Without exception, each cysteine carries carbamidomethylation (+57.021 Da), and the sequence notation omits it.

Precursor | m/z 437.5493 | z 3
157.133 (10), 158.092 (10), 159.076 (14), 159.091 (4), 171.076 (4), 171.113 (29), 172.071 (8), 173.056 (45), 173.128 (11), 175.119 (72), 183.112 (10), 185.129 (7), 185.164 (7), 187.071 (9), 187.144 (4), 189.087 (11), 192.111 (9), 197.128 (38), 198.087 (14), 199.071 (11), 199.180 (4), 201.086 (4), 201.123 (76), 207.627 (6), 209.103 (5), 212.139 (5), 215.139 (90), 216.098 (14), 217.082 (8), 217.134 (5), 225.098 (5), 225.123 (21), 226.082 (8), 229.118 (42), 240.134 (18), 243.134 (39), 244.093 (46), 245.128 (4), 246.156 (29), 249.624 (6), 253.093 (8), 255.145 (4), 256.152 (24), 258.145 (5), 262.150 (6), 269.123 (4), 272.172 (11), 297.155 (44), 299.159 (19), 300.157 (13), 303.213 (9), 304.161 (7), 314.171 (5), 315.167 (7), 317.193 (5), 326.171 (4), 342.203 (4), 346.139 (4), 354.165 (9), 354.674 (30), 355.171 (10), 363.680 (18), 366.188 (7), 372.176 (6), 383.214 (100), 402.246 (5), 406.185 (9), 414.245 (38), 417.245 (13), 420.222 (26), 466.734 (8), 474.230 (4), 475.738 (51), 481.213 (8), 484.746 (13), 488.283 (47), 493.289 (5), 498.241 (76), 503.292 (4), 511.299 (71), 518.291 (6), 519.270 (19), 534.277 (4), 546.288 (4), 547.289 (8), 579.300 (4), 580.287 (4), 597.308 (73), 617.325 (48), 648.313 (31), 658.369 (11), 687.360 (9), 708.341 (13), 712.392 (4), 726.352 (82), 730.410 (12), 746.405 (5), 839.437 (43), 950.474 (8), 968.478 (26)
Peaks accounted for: 158.092 = y1-NH3; 159.076 = int. DA-CO; 171.113 = int. AV; 173.056 = b2; 175.119 = y1; 187.071 = int. DA; 192.111 = y3++; 201.123 = int. VE-CO; 209.103 = int. HA; 215.139 = int. EL-CO; 216.098 = a3; 225.098 = int. DH-CO; 225.123 = int. EL-H2O; 226.082 = b3-H2O; 229.118 = int. VE; 243.134 = int. EL; 244.093 = b3; 246.156 = y2; 249.624 = y4++; 253.093 = int. DH; 299.159 = y5++; 300.157 = int. AVE; 342.203 = int. VEL; 354.165 = int. ELE-H2O; 354.674 = y6-H2O++; 355.171 = y6-NH3++; 363.680 = y6++; 366.188 = y3-NH3; 372.176 = int. ELE; 383.214 = y3; 420.222 = y7++; 475.738 = y8-H2O++; 481.213 = y4-NH3; 484.746 = y8++; 498.241 = y4; 534.277 = y9++; 579.300 = y5-H2O; 580.287 = y5-NH3; 597.308 = y5; 708.341 = y6-H2O; 726.352 = y6; 839.437 = y7; 950.474 = y8-H2O; 968.478 = y8
ID: GDAVELEVDHAR - very high
Mods: none
Chemical formula: C54H87N17O21
Calculated monoisotopic mass: 1309.6262 Da
Precursor error: -0.1 ppm
Explained intensity: 64%
Bond coverage: 10 of 11
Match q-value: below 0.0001
From protein: Alanine--tRNA ligase (alaS, Q5LRU1)
Residues: 548-559
Protein's organism: Ruegeria pomeroyi
Measured neutral mass: 1309.626 Da

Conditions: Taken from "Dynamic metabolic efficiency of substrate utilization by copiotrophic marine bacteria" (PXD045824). The study's record names Alteromonas macleodii and Ruegeria pomeroyi DSS-3. Sample conditions: strain: DSS-3; material: cells; medium: acetate. Cleaved with trypsin. The mass spectrometer used for acquisition was Orbitrap Fusion.